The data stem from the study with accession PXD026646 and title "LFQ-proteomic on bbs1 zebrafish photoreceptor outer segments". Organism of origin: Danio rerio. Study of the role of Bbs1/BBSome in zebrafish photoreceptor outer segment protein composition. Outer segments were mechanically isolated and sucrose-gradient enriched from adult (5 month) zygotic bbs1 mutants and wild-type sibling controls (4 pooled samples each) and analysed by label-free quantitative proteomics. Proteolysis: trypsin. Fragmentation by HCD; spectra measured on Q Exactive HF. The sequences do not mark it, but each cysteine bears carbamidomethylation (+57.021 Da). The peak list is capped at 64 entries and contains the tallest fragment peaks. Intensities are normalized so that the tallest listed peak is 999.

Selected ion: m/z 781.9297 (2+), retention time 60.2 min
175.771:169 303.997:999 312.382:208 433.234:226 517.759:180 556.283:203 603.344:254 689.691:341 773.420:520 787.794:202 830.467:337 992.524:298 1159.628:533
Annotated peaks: y4 (433.234) | y6 (603.344) | p-NH3²⁺ (773.420) | y8 (830.467) | y11 (1159.628)
Match: KFQTDIVQGLTNAK - 90%
PTMs: none | Molecular formula: C69H115N19O22 | Precursor error: -1.0 ppm | Share of listed intensity explained: 42% | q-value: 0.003 | Protein: Sodium/potassium-transporting ATPase subunit alpha (atp1a3b, Q4KMK4) | Taxon: Danio rerio | Measured neutral mass: 1561.845 Da